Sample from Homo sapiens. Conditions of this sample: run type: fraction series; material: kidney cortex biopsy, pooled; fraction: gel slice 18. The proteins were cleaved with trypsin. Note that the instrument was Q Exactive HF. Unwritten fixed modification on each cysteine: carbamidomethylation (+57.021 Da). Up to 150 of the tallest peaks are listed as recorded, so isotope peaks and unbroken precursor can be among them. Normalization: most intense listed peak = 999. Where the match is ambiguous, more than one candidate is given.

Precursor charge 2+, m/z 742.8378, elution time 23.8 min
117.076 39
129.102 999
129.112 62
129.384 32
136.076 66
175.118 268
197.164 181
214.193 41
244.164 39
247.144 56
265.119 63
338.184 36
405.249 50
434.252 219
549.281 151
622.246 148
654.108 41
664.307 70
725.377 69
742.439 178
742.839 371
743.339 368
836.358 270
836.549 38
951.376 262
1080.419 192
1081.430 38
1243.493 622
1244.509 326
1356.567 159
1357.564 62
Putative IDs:
- KIYEDGDDDMKR, 99%
Modified residues: none
Molecular formula: C61H97N17O24S
Theoretical neutral mass: 1483.6613 Da
Error: -0.2 ppm
Share of listed intensity explained: 62%
Backbone bonds with an ion: 9 of 11
Protein match: Calcyclin-binding protein (CACYBP, Q9HB71)
Residues: 197-208
Measured neutral mass: 1483.661 Da
Peak annotations: {"1243.49": "y10", "742.84": "precursor++", "743.34": "precursor++ iso1", "836.36": "y7", "175.12": "y1", "951.38": "y8", "434.25": "y3", "1080.42": "y9", "1356.57": "y11", "549.28": "y4", "622.25": "y10++", "664.31": "y5", "136.08": "Y immonium", "1357.56": "y11 iso1", "129.11": "R immonium", "405.25": "b3", "214.19": "a2", "1081.43": "y9 iso1"}